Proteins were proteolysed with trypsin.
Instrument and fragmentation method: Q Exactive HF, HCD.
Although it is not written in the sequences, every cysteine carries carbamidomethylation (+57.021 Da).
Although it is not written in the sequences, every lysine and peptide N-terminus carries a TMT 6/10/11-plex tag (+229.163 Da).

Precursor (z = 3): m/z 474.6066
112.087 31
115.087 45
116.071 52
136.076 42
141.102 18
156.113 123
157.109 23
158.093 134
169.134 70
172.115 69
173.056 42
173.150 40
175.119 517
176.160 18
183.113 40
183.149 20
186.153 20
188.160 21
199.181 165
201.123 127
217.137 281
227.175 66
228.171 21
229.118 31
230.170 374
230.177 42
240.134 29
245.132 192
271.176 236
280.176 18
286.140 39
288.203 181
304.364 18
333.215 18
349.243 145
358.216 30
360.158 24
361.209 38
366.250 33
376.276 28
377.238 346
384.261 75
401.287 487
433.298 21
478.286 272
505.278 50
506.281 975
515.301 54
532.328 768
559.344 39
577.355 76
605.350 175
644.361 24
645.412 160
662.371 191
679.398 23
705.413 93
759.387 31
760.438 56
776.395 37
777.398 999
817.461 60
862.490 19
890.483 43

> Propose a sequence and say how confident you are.
FEVGDIMLIR
Probability: 99%

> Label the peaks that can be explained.
| m/z | ion |
|---|---|
| 175.119 | y1 |
| 288.203 | y2 |
| 401.287 | y3 |
| 532.328 | y4 |
| 645.412 | y5 |
| 760.438 | y6 |
| 817.461 | y7 |
| 377.238 | b1 |
| 506.281 | b2 |
| 605.350 | b3 |
| 662.371 | b4 |
| 777.398 | b5 |
| 890.483 | b6 |
| 157.109 | y1-H2O |
| 158.093 | y1-NH3 |
| 271.176 | y2-NH3 |
| 384.261 | y3-NH3 |
| 515.301 | y4-NH3 |
| 644.361 | b4-H2O |
| 759.387 | b5-H2O |
| 349.243 | a1 |
| 478.286 | a2 |
| 577.355 | a3 |
| 862.490 | a6 |
| 173.056 | int. GD |
| 199.181 | int. LI-CO |
| 201.123 | int. EV-CO |
| 217.137 | int. IM-CO |
| 227.175 | int. LI |
| 229.118 | int. EV |
| 245.132 | int. IM |
| 286.140 | int. EVG |
| 358.216 | int. IML |
| 360.158 | int. DIM |
| 112.087 | imm(R-NH3) |
| 230.170 | intact tag |

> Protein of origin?
Purine nucleoside phosphorylase (PNP, P00491), residues 124 to 133.

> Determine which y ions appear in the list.
y1, y2, y3, y4, y5, y6 and y7.